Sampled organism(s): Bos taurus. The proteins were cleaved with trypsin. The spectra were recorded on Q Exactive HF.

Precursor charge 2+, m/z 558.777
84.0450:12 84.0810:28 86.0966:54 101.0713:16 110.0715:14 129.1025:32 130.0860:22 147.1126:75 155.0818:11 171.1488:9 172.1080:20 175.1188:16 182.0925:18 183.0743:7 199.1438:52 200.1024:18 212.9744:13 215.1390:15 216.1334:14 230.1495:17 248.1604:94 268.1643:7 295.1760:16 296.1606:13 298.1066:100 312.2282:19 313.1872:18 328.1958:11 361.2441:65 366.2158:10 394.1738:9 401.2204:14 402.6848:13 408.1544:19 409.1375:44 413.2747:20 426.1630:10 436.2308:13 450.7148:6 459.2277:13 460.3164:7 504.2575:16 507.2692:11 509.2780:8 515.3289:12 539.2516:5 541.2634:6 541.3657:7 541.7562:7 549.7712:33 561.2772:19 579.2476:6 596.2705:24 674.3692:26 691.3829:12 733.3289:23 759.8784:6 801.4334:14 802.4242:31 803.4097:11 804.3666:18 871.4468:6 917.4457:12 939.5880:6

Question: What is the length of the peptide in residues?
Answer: 10 residues in total.

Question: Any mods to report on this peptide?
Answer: Yes, specifically trioxidation on C9.

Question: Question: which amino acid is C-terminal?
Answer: Lysine (K).

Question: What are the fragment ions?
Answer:
- y1, 147.1126
- y2, 298.1066
- y3, 426.1630
- y4, 539.2516
- y5, 596.2705
- y6, 733.3289
- y7, 804.3666
- y7 2+, 402.6848
- y8, 917.4457
- y8 2+, 459.2277
- b2, 200.1024
- b3, 313.1872
- b7, 691.3829
- y1-H2O, 129.1025
- y1-NH3, 130.0860
- y3-H2O, 408.1544
- y3-NH3, 409.1375
- y5-NH3, 579.2476
- y7-NH3 2+, 394.1738
- y8-NH3 2+, 450.7148
- b2-H2O, 182.0925
- b2-NH3, 183.0743
- b3-H2O, 295.1760
- b3-NH3, 296.1606
- b4-H2O, 366.2158
- b5-NH3, 504.2575
- b6-NH3, 561.2772
- b7-NH3, 674.3692
- b8-H2O, 801.4334
- b8-NH3, 802.4242
- b8-H2O 2+, 401.2204
- a1, 101.0713
- a2, 172.1080
- precursor-H2O 2+, 549.7712
- int(HGLQ), 436.2308
- Q-NH3 immonium, 84.0450
- K-NH3 immonium, 84.0810
- L/I immonium, 86.0966
- H immonium, 110.0715

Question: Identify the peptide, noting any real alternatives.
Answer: QALAHGLQC(+47.98)K (prob. 0.90)

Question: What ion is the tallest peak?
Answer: The annotation at m/z 298.1066 is y2, which stands for the last 2 residues (CK), charge 1+.